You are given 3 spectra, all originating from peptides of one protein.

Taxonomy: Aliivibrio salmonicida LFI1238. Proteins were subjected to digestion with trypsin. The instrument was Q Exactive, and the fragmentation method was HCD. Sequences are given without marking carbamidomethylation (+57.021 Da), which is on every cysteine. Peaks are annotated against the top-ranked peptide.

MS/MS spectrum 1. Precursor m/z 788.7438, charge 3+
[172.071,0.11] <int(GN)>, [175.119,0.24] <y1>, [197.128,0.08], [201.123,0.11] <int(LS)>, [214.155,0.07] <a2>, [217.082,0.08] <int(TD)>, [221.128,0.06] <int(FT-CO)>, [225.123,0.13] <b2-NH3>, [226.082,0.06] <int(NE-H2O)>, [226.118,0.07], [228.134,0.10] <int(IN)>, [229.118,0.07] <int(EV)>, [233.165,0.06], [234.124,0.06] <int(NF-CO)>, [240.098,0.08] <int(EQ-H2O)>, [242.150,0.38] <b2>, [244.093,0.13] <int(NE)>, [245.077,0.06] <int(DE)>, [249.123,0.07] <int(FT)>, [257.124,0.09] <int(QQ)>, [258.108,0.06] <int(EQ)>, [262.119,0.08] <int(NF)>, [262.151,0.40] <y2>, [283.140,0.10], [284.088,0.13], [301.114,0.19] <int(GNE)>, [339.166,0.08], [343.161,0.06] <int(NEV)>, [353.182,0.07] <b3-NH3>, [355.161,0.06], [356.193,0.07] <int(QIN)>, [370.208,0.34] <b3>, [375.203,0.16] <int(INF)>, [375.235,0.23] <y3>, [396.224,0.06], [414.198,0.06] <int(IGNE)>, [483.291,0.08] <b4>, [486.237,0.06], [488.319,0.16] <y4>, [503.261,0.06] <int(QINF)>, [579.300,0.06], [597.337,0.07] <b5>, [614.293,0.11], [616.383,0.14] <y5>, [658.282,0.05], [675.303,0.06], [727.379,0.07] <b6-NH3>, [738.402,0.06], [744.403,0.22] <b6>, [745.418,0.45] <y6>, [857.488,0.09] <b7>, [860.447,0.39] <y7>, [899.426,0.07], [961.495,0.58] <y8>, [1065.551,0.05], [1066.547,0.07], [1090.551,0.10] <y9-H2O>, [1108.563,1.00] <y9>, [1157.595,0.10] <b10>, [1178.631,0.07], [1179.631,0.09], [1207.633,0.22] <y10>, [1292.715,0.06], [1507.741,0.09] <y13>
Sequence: IQQINFIGNEVFTDEQLLSR
ID confidence: 99%

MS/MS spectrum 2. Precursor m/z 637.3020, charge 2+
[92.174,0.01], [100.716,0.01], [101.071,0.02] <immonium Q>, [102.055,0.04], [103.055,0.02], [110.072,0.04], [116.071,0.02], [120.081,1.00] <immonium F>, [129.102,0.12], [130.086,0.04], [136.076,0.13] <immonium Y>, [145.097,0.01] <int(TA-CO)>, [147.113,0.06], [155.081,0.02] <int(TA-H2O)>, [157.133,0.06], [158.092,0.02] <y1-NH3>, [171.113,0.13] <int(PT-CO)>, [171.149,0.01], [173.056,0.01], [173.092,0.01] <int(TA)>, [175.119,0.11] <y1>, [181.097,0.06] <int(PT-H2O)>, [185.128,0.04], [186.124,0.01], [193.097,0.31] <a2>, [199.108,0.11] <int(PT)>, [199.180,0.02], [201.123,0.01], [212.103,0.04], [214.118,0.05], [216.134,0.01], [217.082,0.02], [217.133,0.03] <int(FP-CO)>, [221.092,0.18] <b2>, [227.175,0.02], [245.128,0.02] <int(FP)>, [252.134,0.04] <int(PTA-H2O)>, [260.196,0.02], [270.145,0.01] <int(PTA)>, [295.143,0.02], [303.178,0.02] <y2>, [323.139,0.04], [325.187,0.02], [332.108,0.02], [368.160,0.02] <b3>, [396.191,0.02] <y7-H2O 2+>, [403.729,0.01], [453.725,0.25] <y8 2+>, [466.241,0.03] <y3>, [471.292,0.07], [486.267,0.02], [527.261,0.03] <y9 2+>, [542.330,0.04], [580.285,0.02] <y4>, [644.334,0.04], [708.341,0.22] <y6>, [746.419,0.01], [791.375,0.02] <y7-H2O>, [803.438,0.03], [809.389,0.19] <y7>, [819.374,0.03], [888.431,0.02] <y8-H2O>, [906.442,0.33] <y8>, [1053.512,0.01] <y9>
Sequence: GYFPTAGNYQR
ID confidence: 99%

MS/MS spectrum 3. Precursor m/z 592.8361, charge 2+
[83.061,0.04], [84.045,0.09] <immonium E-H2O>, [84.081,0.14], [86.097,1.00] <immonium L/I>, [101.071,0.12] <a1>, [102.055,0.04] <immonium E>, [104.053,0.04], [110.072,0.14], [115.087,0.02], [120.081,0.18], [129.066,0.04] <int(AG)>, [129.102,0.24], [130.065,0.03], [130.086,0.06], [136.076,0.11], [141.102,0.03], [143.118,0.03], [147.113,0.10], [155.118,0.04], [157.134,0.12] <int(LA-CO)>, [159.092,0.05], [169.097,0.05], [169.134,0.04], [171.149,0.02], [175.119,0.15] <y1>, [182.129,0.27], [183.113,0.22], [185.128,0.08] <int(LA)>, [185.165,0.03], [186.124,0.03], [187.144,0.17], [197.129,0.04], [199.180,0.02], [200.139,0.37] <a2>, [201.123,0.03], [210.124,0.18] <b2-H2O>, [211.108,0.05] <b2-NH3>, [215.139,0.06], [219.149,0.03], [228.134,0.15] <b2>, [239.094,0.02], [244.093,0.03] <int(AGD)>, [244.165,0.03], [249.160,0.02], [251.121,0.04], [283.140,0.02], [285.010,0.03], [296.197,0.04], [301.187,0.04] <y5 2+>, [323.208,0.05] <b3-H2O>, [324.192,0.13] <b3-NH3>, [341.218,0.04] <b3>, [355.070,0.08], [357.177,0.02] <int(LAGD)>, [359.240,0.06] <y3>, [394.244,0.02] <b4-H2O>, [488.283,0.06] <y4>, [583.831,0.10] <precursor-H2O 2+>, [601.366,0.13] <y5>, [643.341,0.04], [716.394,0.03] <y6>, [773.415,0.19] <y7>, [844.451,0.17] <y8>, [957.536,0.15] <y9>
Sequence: QVLAGDIEALR
ID confidence: 99%

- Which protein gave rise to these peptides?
  Outer membrane protein assembly factor BamA (yaeT, B6EK49).

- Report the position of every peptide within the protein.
  IQQINFIGNEVFTDEQLLSR (177-196), QVLAGDIEALR (217-227), GYFPTAGNYQR (582-592).

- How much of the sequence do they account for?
  The peptides include 42 of the 806 residues of the protein (5%).